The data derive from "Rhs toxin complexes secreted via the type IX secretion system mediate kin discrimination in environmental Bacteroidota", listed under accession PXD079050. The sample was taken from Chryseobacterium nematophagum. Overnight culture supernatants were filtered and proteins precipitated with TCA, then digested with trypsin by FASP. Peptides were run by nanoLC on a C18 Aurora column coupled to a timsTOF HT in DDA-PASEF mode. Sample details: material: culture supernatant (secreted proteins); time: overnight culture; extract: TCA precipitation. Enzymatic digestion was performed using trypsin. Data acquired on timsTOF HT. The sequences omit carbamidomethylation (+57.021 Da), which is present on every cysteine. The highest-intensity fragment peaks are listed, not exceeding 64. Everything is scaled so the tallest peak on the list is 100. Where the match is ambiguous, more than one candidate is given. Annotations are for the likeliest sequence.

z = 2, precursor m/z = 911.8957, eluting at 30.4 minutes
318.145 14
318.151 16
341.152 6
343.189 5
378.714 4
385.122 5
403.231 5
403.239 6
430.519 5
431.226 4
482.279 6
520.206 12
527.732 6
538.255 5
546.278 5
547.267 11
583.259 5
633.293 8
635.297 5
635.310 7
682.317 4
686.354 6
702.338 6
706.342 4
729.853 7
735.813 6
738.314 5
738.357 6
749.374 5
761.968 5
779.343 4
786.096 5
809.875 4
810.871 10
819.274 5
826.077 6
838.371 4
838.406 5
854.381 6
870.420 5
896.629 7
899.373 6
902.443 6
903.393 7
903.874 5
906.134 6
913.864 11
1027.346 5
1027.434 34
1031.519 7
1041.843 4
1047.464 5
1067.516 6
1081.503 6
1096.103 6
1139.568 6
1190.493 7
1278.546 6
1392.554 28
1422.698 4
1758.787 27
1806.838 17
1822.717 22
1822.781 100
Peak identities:
b3: 318.151
a4: 403.239
b4: 431.226
b6: 633.293
y15++: 809.875
y8: 899.373
precursor-NH3++: 903.393
y10: 1027.434
y11: 1190.493
y13: 1392.554
precursor: 1822.781
ID: GM(ox)IIDSYGADSNYSGEK - 90%
Share of listed intensity explained: 38%
Bonds covered: 6 of 16
Neutral mass: 1821.777 Da
Stretches of unproven order: G1-M2, D5-S6, G8-A9, D10-K17